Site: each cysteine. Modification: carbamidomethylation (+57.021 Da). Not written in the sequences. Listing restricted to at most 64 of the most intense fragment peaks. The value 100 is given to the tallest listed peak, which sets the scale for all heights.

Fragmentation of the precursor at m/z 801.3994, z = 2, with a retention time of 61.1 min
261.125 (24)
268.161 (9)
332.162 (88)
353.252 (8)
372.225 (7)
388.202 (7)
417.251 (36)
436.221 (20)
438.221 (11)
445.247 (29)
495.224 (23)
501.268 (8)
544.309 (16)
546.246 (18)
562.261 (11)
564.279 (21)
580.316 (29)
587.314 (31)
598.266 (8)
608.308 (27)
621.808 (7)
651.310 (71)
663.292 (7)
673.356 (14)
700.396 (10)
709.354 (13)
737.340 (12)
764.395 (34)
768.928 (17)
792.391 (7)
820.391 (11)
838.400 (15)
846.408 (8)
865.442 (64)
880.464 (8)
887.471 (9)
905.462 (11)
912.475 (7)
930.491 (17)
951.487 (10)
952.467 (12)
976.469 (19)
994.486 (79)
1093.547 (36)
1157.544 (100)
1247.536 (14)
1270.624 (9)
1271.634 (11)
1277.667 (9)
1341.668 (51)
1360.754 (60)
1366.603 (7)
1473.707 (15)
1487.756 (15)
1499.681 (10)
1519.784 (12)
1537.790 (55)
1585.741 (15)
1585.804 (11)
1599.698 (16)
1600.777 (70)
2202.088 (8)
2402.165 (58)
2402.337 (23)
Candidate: LM[Oxidation]ALYETISQAM[Oxidation]KA
Certainty: 99%
Formula: C69H116N16O23S2
Precursor mass error: +0.1 ppm
Backbone bonds with an ion: 9 of 13
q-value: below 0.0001
Neutral mass: 1600.784 Da
Residues whose order the peaks leave open: L1-M2, A11-A14
Fragment annotation: 261.13 -> b2, 332.16 -> b3, 372.23 -> y4-CH4SO, 417.25 -> a4, 436.22 -> y4, 445.25 -> b4, 495.22 -> int. M[Oxidation]ALY, 544.31 -> b5-CH4SO, 564.28 -> y5, 580.32 -> a5, 587.31 -> y6-CH4SO, 608.31 -> b5, 651.31 -> y6, 673.36 -> b6-CH4SO, 700.40 -> y7-CH4SO, 764.40 -> y7, 792.39 -> p-H2O++, 820.39 -> b7-H2O, 838.40 -> b7, 865.44 -> y8, 930.49 -> y9-CH4SO, 951.49 -> b8, 976.47 -> y9-H2O, 994.49 -> y9, 1093.55 -> y10-CH4SO, 1157.54 -> y10, 1270.62 -> y11, 1271.63 -> y11 M+1, 1277.67 -> y12-CH4SO, 1341.67 -> y12

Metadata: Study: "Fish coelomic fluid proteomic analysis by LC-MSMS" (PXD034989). Protein digestion was performed with trypsin. Instrument: timsTOF Pro.